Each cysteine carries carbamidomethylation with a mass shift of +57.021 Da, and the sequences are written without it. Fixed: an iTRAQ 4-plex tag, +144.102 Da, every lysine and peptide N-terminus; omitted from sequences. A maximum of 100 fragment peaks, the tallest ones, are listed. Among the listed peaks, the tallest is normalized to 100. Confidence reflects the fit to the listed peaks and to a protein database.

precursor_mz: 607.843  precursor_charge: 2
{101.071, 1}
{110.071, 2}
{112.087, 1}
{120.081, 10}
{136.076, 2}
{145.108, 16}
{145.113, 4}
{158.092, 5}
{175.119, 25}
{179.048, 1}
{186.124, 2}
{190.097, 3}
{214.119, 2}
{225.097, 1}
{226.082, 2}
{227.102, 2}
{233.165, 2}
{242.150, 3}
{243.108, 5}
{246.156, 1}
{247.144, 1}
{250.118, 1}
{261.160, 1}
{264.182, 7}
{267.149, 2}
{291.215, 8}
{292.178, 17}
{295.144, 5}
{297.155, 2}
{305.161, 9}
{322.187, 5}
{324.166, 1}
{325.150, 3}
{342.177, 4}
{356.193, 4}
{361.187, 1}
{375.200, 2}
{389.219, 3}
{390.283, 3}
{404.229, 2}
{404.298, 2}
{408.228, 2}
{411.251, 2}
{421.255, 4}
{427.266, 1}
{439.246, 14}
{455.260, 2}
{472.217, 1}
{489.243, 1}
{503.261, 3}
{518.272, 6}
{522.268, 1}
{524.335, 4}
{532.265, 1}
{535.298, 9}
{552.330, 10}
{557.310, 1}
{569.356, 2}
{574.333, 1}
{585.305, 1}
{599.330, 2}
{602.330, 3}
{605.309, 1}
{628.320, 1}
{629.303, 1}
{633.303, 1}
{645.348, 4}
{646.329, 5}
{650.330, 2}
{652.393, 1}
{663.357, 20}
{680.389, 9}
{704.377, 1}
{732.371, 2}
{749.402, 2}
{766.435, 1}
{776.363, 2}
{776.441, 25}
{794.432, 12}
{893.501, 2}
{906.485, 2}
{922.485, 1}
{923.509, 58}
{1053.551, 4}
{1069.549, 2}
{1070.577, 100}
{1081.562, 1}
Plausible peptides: {"FFIQNVFR": "very strong"}
Theoretical neutral mass: 1213.6730 Da; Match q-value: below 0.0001; Observed mass: 1213.671 Da
Marked peaks:
mz,ion
923.509,y7
175.119,y1
776.441,y6
663.357,y5
292.178,b1
145.108,cleaved tag
439.246,b2
794.432,b5
120.081,immonium F
552.330,b3
535.298,y4
680.389,b4
305.161,y2-NH3
264.182,a1
518.272,y4-NH3
322.187,y2
646.329,y5-NH3
243.108,int QN
158.092,y1-NH3
342.177,int QNV
356.193,int IQN
524.335,a3
421.255,y3
242.150,int IQ
503.261,int FIQN
389.219,int FIQ
893.501,b6
455.260,int IQNV
411.251,a2
233.165,int FI-CO
404.229,y3-NH3
906.485,y7-NH3
214.119,int NV
186.124,int NV-CO
599.330,prec-NH3++
101.071,immonium Q
261.160,int FI
112.087,immonium R-NH3
766.435,a5
361.187,int NVF
489.243,int QNVF
247.144,int VF
652.393,a4

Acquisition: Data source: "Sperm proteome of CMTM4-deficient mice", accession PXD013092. The sample derives from Mus musculus. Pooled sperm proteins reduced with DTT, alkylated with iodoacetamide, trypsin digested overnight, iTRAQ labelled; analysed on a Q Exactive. Sample conditions: material: sperm; itraq mix: Cmtm4 knockout and wild type. Digested with trypsin. Acquired on Q Exactive.